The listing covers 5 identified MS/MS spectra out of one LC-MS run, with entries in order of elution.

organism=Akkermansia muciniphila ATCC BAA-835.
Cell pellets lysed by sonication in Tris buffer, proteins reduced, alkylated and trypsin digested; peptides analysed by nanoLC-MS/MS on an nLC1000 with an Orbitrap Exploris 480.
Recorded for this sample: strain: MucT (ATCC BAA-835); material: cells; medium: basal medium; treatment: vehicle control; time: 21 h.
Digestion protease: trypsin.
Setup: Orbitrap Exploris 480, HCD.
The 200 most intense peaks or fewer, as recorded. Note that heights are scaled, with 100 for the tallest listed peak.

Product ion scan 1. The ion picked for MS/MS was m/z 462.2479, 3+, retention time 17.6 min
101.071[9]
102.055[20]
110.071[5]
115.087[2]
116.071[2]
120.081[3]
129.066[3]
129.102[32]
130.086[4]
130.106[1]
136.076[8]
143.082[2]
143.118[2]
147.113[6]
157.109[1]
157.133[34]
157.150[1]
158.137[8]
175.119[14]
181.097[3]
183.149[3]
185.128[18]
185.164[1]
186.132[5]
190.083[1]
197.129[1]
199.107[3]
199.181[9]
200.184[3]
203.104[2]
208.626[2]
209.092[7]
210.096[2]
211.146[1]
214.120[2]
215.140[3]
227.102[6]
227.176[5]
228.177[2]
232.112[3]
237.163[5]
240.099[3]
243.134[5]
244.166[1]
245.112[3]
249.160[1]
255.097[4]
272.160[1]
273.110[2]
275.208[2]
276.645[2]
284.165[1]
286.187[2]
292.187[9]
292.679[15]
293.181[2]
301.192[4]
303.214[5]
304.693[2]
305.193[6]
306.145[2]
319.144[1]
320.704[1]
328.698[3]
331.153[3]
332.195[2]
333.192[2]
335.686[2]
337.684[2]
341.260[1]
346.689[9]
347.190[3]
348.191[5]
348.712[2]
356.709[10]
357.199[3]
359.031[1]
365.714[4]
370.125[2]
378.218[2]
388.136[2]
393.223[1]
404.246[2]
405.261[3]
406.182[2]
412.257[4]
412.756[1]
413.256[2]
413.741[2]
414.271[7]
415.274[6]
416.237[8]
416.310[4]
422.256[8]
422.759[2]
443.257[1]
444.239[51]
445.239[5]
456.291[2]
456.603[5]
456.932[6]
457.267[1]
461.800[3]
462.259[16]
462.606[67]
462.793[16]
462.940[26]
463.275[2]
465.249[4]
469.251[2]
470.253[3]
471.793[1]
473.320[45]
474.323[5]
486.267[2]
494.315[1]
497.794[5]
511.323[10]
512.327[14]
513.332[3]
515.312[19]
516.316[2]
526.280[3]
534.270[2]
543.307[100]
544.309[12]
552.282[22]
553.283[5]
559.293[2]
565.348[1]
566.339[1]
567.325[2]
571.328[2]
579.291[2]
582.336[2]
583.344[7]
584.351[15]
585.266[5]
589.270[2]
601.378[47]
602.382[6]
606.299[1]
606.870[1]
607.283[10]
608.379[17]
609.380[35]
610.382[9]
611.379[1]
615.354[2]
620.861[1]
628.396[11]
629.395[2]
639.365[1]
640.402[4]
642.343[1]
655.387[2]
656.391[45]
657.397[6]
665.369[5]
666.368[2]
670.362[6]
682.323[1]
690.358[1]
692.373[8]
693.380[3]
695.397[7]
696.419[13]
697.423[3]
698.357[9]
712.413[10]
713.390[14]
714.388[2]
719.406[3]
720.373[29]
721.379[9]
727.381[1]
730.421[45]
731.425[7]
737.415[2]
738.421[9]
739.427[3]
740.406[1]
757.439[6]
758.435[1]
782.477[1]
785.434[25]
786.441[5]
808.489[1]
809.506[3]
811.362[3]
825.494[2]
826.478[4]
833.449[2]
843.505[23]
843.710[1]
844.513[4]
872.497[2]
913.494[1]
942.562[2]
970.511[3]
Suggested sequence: TFRDSLISSCKK (probable, 90%)
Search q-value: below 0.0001
Annotated peaks:
y1 +K 147.113
y2 +K 275.208
y3 +C 378.218
y4 +S 465.249
y5 +S 552.282
y5^2 276.645
y6 +I 665.369
y6^2 333.192
y11^2 642.343
b5 607.283
b6 +L 720.373
b7 +I 833.449
y1-18 129.102
y1-17 130.086
y3-17^2 181.097
y5-18 534.270
b5-18 589.270
a5 579.291
a6 692.373
immonium F 120.081
y1-18 13C 130.106
y5 13C 553.283
y6 13C 666.368
a6 13C 693.380
b6 13C 721.379
Looks chimeric with: RACIVLEQGLKR, 3+, precursor 462.61. Ions: y1 175.119, y2 303.214, b3 331.153, b4 444.239, y4 473.320, b5 543.307, y5 601.378, b6 656.391, y6 730.421, b7 785.434, y7 843.505, b8 913.494, b9 970.511

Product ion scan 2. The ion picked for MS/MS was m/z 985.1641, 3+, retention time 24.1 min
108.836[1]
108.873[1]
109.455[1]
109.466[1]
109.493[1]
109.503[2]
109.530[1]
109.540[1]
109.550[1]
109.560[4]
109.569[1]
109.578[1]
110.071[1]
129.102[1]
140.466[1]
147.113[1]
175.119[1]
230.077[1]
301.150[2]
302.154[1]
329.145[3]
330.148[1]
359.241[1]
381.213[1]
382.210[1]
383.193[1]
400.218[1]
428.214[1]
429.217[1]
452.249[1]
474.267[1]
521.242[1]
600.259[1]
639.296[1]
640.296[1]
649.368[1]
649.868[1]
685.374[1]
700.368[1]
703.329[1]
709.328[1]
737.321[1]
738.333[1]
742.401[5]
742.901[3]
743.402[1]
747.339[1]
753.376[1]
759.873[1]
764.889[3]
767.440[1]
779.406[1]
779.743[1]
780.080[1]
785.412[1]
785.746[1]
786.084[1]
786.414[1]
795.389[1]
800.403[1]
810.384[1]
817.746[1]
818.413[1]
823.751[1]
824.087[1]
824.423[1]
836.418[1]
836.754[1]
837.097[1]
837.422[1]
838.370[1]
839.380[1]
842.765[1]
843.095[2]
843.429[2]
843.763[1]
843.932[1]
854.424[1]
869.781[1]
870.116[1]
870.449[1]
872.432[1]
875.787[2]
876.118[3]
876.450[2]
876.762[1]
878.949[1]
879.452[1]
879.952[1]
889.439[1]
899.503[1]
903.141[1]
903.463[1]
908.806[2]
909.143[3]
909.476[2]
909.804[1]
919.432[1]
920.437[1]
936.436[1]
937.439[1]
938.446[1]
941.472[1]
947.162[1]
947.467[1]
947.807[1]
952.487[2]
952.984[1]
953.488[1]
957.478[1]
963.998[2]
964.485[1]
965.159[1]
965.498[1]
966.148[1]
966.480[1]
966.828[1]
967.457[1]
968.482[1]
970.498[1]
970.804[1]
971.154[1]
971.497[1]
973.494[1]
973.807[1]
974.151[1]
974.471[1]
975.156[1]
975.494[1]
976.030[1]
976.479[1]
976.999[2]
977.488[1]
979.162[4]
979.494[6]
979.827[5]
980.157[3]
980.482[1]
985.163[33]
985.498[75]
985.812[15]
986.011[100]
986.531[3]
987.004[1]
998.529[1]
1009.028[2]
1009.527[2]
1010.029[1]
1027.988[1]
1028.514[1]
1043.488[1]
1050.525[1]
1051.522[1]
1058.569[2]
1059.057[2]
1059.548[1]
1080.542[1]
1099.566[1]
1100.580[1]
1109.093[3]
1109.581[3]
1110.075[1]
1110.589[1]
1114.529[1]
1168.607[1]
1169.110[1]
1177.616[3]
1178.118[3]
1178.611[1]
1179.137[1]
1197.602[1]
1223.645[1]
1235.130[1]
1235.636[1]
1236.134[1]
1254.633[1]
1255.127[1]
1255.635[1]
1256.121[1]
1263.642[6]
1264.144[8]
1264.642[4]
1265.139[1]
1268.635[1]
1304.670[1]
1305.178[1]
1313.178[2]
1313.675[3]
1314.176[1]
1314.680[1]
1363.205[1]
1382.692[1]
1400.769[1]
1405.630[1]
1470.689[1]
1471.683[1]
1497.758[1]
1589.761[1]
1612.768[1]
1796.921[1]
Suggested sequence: GGDVVGDHTVIFASDGERLELTHKASSR (confident, 99%)
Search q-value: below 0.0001
Annotated peaks:
y1 +R 175.119
y6 685.374
y8 +LT 899.503
y11^2 +RLE 649.368
y13^2 +GE 742.401
y16^2 +ASD 878.949
y17^2 +F 952.487
y18^2 +I 1009.028
y19^2 +V 1058.569
y20^2 +T 1109.093
y21^2 +H 1177.616
y22^2 +D 1235.130
y23^2 +G 1263.642
y24^2 +V 1313.178
y25^3 +V 908.806
b3 +GGD 230.077
b4 +V 329.145
b5 +V 428.214
b7 +GD 600.259
b8 +H 737.321
b9 +T 838.370
b10 +V 937.439
b11 +I 1050.525
b12 +F 1197.602
b13 +A 1268.635
b15 +SD 1470.689
b20^2 1027.988
y21-18^2 1168.607
y21-17^2 1169.110
y23-18^2 1254.633
y24-17^2 1304.670
b10-18 919.432
a4 301.150
a5 400.218
a8 709.328
precursor-18^3 979.162
precursor^3 985.163
a4 13C 302.154
b4 13C 330.148
b5 13C 429.217
y11^2 13C 649.868
y13^2 13C 742.901
y13^2 13C2 743.402
b9 13C 839.380
y16^2 13C 879.452
y16^2 13C2 879.952
y25^3 13C 909.143
y25^3 13C2 909.476
y25^3 13C3 909.804
b10-18 13C 920.437
b10 13C 938.446
y17^2 13C 952.984
y17^2 13C2 953.488
precursor-18^3 13C 979.494
precursor-18^3 13C2 979.827
precursor-18^3 13C3 980.157
precursor^3 13C 985.498
y18^2 13C 1009.527
y18^2 13C2 1010.029
b11 13C 1051.522
y21^2 13C 1178.118
y21^2 13C2 1178.611
y22^2 13C 1235.636
y22^2 13C2 1236.134
y23-18^2 13C 1255.127
y23-18^2 13C2 1255.635
y23^2 13C 1264.144
y23^2 13C2 1264.642
y23^2 13C3 1265.139
y24-17^2 13C 1305.178
y24^2 13C 1313.675
y24^2 13C2 1314.176
y24^2 13C3 1314.680
b15 13C 1471.683
Looks chimeric with: TIIDESGRTPLQGEDAIR, 2+, precursor 986.02. Ions: y3 359.241, y4 474.267, b9 973.494, y9 998.529, b14 1497.758

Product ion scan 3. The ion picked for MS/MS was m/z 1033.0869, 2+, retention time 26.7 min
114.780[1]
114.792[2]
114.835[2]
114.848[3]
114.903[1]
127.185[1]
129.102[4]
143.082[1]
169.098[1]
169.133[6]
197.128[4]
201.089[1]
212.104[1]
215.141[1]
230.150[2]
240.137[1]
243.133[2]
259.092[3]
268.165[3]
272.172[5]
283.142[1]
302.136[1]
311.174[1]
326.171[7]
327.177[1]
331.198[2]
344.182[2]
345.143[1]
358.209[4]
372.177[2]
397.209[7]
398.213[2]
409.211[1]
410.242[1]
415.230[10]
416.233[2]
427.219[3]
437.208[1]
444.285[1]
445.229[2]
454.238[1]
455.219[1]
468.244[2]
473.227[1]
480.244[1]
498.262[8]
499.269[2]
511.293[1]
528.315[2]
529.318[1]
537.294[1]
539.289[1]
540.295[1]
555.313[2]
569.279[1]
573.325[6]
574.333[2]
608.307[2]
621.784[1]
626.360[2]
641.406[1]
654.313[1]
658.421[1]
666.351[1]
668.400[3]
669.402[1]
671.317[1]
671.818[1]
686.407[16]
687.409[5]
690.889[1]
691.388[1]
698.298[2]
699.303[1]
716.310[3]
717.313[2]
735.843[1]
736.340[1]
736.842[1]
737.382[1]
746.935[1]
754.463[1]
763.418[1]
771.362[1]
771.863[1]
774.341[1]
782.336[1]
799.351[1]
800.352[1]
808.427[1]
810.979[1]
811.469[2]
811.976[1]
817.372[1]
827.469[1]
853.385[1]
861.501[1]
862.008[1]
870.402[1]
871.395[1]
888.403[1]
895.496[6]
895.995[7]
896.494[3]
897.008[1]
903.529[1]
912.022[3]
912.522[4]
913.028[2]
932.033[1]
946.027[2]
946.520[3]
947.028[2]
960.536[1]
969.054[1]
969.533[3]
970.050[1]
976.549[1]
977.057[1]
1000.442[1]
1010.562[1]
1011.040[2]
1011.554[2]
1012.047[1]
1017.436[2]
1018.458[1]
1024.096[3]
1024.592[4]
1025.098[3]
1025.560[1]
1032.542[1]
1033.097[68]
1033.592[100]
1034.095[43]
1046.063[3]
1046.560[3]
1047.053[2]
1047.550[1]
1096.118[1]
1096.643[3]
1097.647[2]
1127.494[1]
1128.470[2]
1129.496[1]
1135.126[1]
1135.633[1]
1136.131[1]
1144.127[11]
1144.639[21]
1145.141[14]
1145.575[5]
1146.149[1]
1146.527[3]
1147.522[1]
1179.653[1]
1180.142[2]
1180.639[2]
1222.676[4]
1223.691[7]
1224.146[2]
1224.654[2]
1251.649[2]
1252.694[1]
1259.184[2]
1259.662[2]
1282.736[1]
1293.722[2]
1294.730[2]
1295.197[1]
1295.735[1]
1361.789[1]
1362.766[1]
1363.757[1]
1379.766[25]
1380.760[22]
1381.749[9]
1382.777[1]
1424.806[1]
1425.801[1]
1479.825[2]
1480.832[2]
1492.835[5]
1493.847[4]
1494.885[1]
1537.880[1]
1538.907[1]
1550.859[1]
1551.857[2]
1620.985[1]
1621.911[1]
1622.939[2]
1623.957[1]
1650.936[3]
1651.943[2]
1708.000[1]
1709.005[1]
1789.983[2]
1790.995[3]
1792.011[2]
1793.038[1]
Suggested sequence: IETTKIPADRIGELIGPGGK (confident, 99%)
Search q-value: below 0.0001
Annotated peaks:
y4 358.209
y5 +G 415.230
y6 +I 528.315
y7 +L 641.406
y9 +GE 827.469
y11 +RI 1096.643
y14 +PAD 1379.766
y15 +I 1492.835
y15^2 746.935
y16^2 +K 810.979
y17^2 +T 861.501
y18^2 +T 912.022
y19^2 +E 976.549
b2 +IE 243.133
b3 +T 344.182
b4 +T 445.229
b5 +K 573.325
b6 +I 686.407
b9 +PAD 969.533
b15 1650.936
y1-18 129.102
y6-17 511.293
b3-18 326.171
b4-18 427.219
b5-18 555.313
b6-18 668.400
a2 215.141
a15 1622.939
internal GPG 212.104
internal IGP 268.165
internal TTK 331.198
internal IPAD 397.209
internal TTKI 444.285
b3-18 13C 327.177
internal IPAD 13C 398.213
y5 13C 416.233
y6 13C 529.318
b5 13C 574.333
b6-18 13C 669.402
b6 13C 687.409
y17^2 13C 862.008
y18^2 13C 912.522
y18^2 13C2 913.028
y19^2 13C 977.057
y11 13C 1097.647
y14 13C 1380.760
y15 13C 1493.847
b15 13C 1651.943

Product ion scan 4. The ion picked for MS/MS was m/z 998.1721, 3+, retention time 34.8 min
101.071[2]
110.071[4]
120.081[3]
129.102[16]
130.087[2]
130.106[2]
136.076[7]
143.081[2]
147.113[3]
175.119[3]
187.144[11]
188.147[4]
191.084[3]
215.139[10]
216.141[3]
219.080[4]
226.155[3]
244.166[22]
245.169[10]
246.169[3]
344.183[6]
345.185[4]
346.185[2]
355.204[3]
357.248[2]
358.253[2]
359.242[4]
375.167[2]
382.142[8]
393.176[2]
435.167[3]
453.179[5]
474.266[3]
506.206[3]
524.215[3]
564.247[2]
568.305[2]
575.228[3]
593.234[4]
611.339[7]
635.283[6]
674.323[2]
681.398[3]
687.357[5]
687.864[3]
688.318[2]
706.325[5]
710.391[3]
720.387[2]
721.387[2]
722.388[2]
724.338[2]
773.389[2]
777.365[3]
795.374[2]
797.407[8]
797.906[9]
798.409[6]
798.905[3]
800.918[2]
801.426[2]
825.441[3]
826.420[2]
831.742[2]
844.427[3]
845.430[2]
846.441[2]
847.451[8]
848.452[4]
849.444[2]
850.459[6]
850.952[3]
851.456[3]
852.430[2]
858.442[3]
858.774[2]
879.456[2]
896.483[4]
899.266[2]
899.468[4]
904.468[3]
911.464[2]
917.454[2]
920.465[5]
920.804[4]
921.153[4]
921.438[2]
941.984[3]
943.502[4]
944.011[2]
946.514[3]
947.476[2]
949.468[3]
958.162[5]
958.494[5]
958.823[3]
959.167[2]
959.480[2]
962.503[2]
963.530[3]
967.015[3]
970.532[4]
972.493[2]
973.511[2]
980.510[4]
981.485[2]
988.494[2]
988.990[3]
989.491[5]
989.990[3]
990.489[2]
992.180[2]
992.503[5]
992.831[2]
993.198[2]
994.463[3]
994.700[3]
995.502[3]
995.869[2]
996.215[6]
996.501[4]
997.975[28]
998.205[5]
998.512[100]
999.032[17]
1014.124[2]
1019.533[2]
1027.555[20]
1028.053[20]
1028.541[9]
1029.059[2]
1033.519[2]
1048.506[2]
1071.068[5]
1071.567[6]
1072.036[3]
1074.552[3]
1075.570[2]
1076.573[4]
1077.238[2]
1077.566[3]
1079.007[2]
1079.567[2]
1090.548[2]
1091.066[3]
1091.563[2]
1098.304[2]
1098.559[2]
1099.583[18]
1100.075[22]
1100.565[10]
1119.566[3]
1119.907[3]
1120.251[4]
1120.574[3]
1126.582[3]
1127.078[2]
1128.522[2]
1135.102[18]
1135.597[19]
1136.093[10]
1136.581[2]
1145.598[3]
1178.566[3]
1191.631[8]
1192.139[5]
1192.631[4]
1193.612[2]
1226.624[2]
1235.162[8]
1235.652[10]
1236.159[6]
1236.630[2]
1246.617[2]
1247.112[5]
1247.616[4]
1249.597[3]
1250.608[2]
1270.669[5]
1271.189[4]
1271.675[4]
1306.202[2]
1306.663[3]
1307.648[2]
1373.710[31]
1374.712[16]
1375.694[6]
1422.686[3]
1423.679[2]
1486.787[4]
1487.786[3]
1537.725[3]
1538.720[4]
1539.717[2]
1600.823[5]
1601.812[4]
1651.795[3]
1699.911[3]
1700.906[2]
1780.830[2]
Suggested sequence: SMYAASLAGSPASVVNLPMAQVHVHDLAR (confident, 99%)
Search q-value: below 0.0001
Annotated peaks:
y1 +R 175.119
y3 +LA 359.242
y4 +D 474.266
y6 +VH 710.391
y7 +H 847.451
y8 +V 946.514
y10 +AQ 1145.598
y12 +PM 1373.710
y12^2 687.357
y13 +L 1486.787
y14 +N 1600.823
y14^2 800.918
y15 +V 1699.911
y15^2 850.459
y17^2 +SV 943.502
y19^2 +PA 1027.555
y20^2 +S 1071.068
y21^2 +G 1099.583
y22^2 +A 1135.102
y23^2 +L 1191.631
y24^2 +S 1235.162
y25^2 +A 1270.669
y26^2 +A 1306.202
b2 +SM 219.080
b3 +Y 382.142
b4 +A 453.179
b5 +A 524.215
b7 +SL 724.338
b8 +A 795.374
y21-17^2 1091.066
y22-17^2 1126.582
y24-17^2 1226.624
b4-18 435.167
b5-18 506.206
b6-18 593.234
b7-18 706.325
b8-18 777.365
a2 191.084
precursor-18^3 992.180
precursor-17^3 992.503
internal AA 143.081
internal YAAS 393.176
internal PASVVN 568.305
immonium Q 101.071
immonium H 110.071
immonium Y 136.076
y12^2 13C 687.864
y14^2 13C 801.426
y7 13C 848.452
y17^2 13C 944.011
precursor-17^3 13C 992.831
y19^2 13C 1028.053
y20^2 13C 1071.567
y21-17^2 13C 1091.563
y21^2 13C 1100.075
y22-17^2 13C 1127.078
y22^2 13C 1135.597
y22^2 13C2 1136.093
y23^2 13C 1192.139
y23^2 13C2 1192.631
y12 13C 1374.712
y13 13C 1487.786
y15 13C 1700.906

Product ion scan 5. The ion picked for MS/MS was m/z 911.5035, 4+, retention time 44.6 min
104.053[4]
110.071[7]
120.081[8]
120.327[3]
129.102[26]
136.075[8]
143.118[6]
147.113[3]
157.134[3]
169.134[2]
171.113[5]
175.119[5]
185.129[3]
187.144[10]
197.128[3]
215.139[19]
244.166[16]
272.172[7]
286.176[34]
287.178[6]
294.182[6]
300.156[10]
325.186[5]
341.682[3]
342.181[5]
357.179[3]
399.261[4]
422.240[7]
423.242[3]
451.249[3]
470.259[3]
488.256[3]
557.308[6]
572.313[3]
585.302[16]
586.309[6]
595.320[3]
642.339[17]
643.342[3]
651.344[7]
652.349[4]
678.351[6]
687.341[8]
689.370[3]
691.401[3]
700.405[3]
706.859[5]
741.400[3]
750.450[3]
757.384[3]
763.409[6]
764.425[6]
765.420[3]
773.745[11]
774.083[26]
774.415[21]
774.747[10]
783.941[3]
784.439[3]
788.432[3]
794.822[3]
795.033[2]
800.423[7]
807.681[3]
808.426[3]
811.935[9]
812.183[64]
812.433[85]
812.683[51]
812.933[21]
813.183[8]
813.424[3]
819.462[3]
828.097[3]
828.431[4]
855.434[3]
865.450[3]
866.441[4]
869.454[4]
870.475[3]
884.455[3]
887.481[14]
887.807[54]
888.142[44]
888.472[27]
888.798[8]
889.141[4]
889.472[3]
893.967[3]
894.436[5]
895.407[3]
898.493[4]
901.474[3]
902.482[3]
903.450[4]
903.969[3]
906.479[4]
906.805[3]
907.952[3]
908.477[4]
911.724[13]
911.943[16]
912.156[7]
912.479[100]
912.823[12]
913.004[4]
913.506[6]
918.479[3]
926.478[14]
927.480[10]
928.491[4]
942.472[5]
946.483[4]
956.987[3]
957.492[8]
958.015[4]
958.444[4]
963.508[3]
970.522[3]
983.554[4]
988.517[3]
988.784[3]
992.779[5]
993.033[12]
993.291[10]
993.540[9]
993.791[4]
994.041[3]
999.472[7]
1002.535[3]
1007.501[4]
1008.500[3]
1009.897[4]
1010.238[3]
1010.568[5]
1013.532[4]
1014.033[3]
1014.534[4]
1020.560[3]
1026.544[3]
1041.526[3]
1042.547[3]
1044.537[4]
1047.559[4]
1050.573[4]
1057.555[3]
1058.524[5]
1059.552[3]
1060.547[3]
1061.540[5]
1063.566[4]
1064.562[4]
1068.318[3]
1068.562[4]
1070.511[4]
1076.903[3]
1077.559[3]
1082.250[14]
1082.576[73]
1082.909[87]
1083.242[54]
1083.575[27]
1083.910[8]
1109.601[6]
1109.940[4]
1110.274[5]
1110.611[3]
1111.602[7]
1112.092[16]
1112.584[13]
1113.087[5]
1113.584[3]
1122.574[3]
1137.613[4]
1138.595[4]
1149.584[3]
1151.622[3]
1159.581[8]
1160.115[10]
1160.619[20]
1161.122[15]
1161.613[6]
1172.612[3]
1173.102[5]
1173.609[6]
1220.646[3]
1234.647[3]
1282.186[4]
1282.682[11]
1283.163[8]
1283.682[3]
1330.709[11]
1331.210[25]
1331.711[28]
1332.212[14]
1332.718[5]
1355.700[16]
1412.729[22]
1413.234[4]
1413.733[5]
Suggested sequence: TIALPPVQYPPFPPVLPTRPAEGAMTHIYELAR (probable, 90%)
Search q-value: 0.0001
Annotated peaks:
y1 +R 175.119
y5 651.344
y6 +I 764.425
y7 +H 901.474
y7^2 451.249
y8 +T 1002.535
y16^2 908.477
y17^2 +P 956.987
y18^2 +L 1013.532
y20^2 +PV 1111.602
y20^3 741.400
y21^2 +P 1160.115
y21^3 773.745
y23^2 +PF 1282.186
y24^2 +P 1330.709
y24^3 887.481
y29^3 1082.250
b2 +TI 215.139
b3 +A 286.176
b4 +L 399.261
b9 983.554
y7-17 884.455
y12-17^2 687.341
y21-17^2 1151.622
b2-18 197.128
b10-17 1063.566
b11-17 1160.619
a2 187.144
internal PPV 294.182
internal PVQ 325.186
internal PPF 342.181
internal PPVQ 422.240
internal PPVQY 585.302
immonium M 104.053
immonium H 110.071
immonium F 120.081
immonium Y 136.075
b3 13C 287.178
internal PPVQ 13C 423.242
internal PPVQY 13C 586.309
y5 13C 652.349
y21^3 13C 774.083
y21^3 13C2 774.415
y21^3 13C3 774.747
y7 13C 902.482
y18^2 13C 1014.033
y18^2 13C2 1014.534
b10-17 13C 1064.562
b11-17 13C 1161.613
y23^2 13C 1282.682
y24^2 13C 1331.210
y24^2 13C2 1331.711
y24^2 13C3 1332.212